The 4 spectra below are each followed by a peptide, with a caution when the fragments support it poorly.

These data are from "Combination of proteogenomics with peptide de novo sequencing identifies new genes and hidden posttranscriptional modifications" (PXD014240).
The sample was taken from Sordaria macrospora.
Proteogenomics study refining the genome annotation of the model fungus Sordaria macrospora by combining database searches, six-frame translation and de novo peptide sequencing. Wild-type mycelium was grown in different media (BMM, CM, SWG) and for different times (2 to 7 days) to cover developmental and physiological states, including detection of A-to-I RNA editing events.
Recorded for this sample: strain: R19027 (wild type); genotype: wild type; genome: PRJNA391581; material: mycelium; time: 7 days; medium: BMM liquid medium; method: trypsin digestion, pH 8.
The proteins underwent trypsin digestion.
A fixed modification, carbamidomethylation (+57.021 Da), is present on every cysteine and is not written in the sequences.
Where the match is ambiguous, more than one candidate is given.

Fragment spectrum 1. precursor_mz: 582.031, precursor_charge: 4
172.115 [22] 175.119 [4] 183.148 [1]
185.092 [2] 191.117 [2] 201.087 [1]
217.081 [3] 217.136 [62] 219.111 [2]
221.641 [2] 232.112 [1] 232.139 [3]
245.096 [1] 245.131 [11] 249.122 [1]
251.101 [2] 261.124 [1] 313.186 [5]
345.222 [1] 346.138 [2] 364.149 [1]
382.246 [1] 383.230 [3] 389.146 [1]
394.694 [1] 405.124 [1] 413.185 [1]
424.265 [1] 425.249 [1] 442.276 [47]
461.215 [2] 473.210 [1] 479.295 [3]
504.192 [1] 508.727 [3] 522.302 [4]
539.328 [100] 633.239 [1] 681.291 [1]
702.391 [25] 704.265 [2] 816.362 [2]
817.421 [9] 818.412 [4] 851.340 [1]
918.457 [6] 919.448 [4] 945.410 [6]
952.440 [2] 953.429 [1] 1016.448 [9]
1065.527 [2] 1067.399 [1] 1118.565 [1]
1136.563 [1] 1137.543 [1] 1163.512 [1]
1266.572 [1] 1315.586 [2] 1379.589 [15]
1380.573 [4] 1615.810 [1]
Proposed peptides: {"MIPSKPM(ox)CVEAFTDYPPLGR": "80%", "M(ox)IPSKPMCVEAFTDYPPLGR": "20%"}
Species: Sordaria macrospora
Peak annotations, assuming the first:
172.115 [22] [none] 175.119 [4] [y1] 183.148 [1] [none]
185.092 [2] [PS internal] 191.117 [2] [AF-CO internal] 201.087 [1] [EA internal]
217.081 [3] [TD internal] 217.136 [62] [a2] 219.111 [2] [AF internal]
221.641 [2] [y4++] 232.112 [1] [none] 232.139 [3] [y2]
245.096 [1] [PM(ox) internal] 245.131 [11] [b2] 249.122 [1] [FT internal]
251.101 [2] [none] 261.124 [1] [YP internal] 313.186 [5] [PSK internal]
345.222 [1] [y3] 346.138 [2] [FTD-H2O internal] 364.149 [1] [FTD internal]
382.246 [1] [none] 383.230 [3] [none] 389.146 [1] [CVE internal]
394.694 [1] [none] 405.124 [1] [PM(ox)C internal] 413.185 [1] [none]
424.265 [1] [y4-H2O] 425.249 [1] [y4-NH3] 442.276 [47] [y4]
461.215 [2] [none] 473.210 [1] [none] 479.295 [3] [none]
504.192 [1] [PM(ox)CV internal] 508.727 [3] [none] 522.302 [4] [y5-NH3]
539.328 [100] [y5] 633.239 [1] [PM(ox)CVE internal] 681.291 [1] [none]
702.391 [25] [y6] 704.265 [2] [none] 816.362 [2] [none]
817.421 [9] [y7] 818.412 [4] [none] 851.340 [1] [none]
918.457 [6] [y8] 919.448 [4] [none] 945.410 [6] [none]
952.440 [2] [none] 953.429 [1] [none] 1016.448 [9] [none]
1065.527 [2] [y9] 1067.399 [1] [none] 1118.565 [1] [y10-H2O]
1136.563 [1] [y10] 1137.543 [1] [none] 1163.512 [1] [none]
1266.572 [1] [none] 1315.586 [2] [none] 1379.589 [15] [none]
1380.573 [4] [none] 1615.810 [1] [none]

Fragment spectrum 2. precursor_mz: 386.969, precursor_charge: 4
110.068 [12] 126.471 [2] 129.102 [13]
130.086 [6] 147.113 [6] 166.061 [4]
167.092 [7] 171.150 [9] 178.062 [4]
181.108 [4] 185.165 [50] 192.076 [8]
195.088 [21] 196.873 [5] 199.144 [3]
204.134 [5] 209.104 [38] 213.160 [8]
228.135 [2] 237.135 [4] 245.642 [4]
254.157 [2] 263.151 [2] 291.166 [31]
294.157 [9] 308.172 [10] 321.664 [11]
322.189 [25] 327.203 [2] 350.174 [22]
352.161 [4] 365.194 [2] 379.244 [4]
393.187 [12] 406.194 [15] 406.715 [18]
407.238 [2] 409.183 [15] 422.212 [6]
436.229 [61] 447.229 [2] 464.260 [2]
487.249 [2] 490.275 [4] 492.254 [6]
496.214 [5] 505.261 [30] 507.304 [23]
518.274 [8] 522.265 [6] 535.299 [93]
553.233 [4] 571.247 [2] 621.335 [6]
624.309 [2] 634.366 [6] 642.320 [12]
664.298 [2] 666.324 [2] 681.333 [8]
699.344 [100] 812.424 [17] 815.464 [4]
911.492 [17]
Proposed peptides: {"AHINVVVIGHVDSGK": "99%"}
Theoretical neutral mass: 1543.8471 Da
Intensity explained: 86%
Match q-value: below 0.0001
Species: Sordaria macrospora
Peak annotations:
110.068 [12] [none] 126.471 [2] [none] 129.102 [13] [y1-H2O]
130.086 [6] [y1-NH3] 147.113 [6] [y1] 166.061 [4] [none]
167.092 [7] [none] 171.150 [9] [VV-CO internal] 178.062 [4] [none]
181.108 [4] [a2] 185.165 [50] [VI-CO internal] 192.076 [8] [none]
195.088 [21] [y4-NH3++] 196.873 [5] [none] 199.144 [3] [VV internal]
204.134 [5] [y2] 209.104 [38] [b2] 213.160 [8] [VI internal]
228.135 [2] [IN internal] 237.135 [4] [HV internal] 245.642 [4] [none]
254.157 [2] [none] 263.151 [2] [none] 291.166 [31] [y3]
294.157 [9] [GHV internal] 308.172 [10] [IGH internal] 321.664 [11] [y6++]
322.189 [25] [b3] 327.203 [2] [INV internal] 350.174 [22] [y7++]
352.161 [4] [HVD internal] 365.194 [2] [HIN internal] 379.244 [4] [none]
393.187 [12] [none] 406.194 [15] [y4] 406.715 [18] [y8++]
407.238 [2] [VIGH internal] 409.183 [15] [GHVD internal] 422.212 [6] [none]
436.229 [61] [b4] 447.229 [2] [none] 464.260 [2] [HINV internal]
487.249 [2] [y5-H2O] 490.275 [4] [none] 492.254 [6] [none]
496.214 [5] [none] 505.261 [30] [y5] 507.304 [23] [a5]
518.274 [8] [b5-NH3] 522.265 [6] [none] 535.299 [93] [b5]
553.233 [4] [none] 571.247 [2] [none] 621.335 [6] [none]
624.309 [2] [y6-H2O] 634.366 [6] [b6] 642.320 [12] [y6]
664.298 [2] [none] 666.324 [2] [none] 681.333 [8] [y7-H2O]
699.344 [100] [y7] 812.424 [17] [y8] 815.464 [4] [none]
911.492 [17] [y9]

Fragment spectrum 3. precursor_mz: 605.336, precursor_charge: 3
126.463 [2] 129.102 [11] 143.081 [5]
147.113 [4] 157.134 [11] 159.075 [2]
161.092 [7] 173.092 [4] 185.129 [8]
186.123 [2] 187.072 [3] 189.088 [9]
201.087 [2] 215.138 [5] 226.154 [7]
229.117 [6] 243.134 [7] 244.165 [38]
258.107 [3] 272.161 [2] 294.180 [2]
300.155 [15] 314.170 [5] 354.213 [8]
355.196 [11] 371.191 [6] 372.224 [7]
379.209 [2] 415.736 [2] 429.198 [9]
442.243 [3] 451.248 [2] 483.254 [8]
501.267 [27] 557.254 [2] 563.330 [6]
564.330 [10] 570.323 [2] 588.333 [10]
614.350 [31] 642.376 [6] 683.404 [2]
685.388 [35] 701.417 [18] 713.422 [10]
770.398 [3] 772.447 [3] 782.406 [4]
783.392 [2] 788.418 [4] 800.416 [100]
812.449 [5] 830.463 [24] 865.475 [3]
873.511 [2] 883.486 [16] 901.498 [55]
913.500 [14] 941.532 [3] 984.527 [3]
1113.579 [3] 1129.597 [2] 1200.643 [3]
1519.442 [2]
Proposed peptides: {"STGKTLLEAIDAIEQPK": "99%"}
Theoretical neutral mass: 1812.9833 Da
Intensity explained: 89%
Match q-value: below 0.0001
Species: Sordaria macrospora
Peak annotations:
126.463 [2] [none] 129.102 [11] [y1-H2O] 143.081 [5] [none]
147.113 [4] [y1] 157.134 [11] [AI-CO internal] 159.075 [2] [TG internal]
161.092 [7] [a2] 173.092 [4] [EA-CO internal] 185.129 [8] [AI internal]
186.123 [2] [GK internal] 187.072 [3] [DA internal] 189.088 [9] [b2]
201.087 [2] [EA internal] 215.138 [5] [TL internal] 226.154 [7] [y2-H2O]
229.117 [6] [ID internal] 243.134 [7] [LE internal] 244.165 [38] [y2]
258.107 [3] [EQ internal] 272.161 [2] [none] 294.180 [2] [none]
300.155 [15] [AID internal] 314.170 [5] [LEA internal] 354.213 [8] [y3-H2O]
355.196 [11] [y3-NH3] 371.191 [6] [IEQ internal] 372.224 [7] [y3]
379.209 [2] [none] 415.736 [2] [b8++] 429.198 [9] [EAID internal]
442.243 [3] [b9-H2O++] 451.248 [2] [b9++] 483.254 [8] [y4-H2O]
501.267 [27] [y4] 557.254 [2] [none] 563.330 [6] [none]
564.330 [10] [none] 570.323 [2] [b6-H2O] 588.333 [10] [b6]
614.350 [31] [y5] 642.376 [6] [none] 683.404 [2] [b7-H2O]
685.388 [35] [y6] 701.417 [18] [b7] 713.422 [10] [none]
770.398 [3] [none] 772.447 [3] [none] 782.406 [4] [y7-H2O]
783.392 [2] [y7-NH3] 788.418 [4] [none] 800.416 [100] [y7]
812.449 [5] [b8-H2O] 830.463 [24] [b8] 865.475 [3] [none]
873.511 [2] [none] 883.486 [16] [b9-H2O] 901.498 [55] [b9]
913.500 [14] [y8] 941.532 [3] [none] 984.527 [3] [y9]
1113.579 [3] [y10] 1129.597 [2] [b11] 1200.643 [3] [b12]
1519.442 [2] [none]

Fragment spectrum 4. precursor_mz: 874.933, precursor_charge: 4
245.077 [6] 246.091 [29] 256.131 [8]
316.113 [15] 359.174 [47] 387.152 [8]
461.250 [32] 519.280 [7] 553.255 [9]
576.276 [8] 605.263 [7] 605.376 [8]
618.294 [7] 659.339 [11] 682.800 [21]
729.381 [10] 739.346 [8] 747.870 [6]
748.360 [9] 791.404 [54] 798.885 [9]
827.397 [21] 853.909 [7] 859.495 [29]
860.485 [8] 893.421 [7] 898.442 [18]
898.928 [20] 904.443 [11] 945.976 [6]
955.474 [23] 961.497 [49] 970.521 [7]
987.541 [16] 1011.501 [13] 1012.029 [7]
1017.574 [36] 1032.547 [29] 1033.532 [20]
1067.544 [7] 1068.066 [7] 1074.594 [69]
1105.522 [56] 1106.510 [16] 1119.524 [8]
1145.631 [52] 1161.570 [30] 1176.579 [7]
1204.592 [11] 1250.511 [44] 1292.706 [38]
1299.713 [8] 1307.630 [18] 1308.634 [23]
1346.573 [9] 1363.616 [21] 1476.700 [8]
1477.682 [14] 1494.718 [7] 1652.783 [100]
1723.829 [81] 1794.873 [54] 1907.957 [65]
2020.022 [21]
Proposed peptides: {"NMITGTSQADCAILIIAAGTGEFEAGISKDGQTR": "99%"}
Theoretical neutral mass: 3495.6974 Da
Intensity explained: 53%
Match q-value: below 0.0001
Species: Sordaria macrospora
Peak annotations:
245.077 [6] [none] 246.091 [29] [b2] 256.131 [8] [none]
316.113 [15] [none] 359.174 [47] [b3] 387.152 [8] [none]
461.250 [32] [y4] 519.280 [7] [none] 553.255 [9] [none]
576.276 [8] [y5] 605.263 [7] [none] 605.376 [8] [none]
618.294 [7] [b6] 659.339 [11] [none] 682.800 [21] [none]
729.381 [10] [none] 739.346 [8] [y14-NH3++] 747.870 [6] [y14++]
748.360 [9] [none] 791.404 [54] [y7] 798.885 [9] [none]
827.397 [21] [none] 853.909 [7] [y17-NH3++] 859.495 [29] [none]
860.485 [8] [none] 893.421 [7] [none] 898.442 [18] [none]
898.928 [20] [none] 904.443 [11] [none] 945.976 [6] [y19-NH3++]
955.474 [23] [none] 961.497 [49] [y9] 970.521 [7] [none]
987.541 [16] [none] 1011.501 [13] [none] 1012.029 [7] [none]
1017.574 [36] [none] 1032.547 [29] [y10] 1033.532 [20] [none]
1067.544 [7] [y21++] 1068.066 [7] [none] 1074.594 [69] [none]
1105.522 [56] [none] 1106.510 [16] [none] 1119.524 [8] [none]
1145.631 [52] [none] 1161.570 [30] [y11] 1176.579 [7] [none]
1204.592 [11] [none] 1250.511 [44] [b12] 1292.706 [38] [none]
1299.713 [8] [none] 1307.630 [18] [none] 1308.634 [23] [y12]
1346.573 [9] [b13-NH3] 1363.616 [21] [b13] 1476.700 [8] [b14]
1477.682 [14] [y14-NH3] 1494.718 [7] [y14] 1652.783 [100] [y16]
1723.829 [81] [y17] 1794.873 [54] [y18] 1907.957 [65] [y19]
2020.022 [21] [none]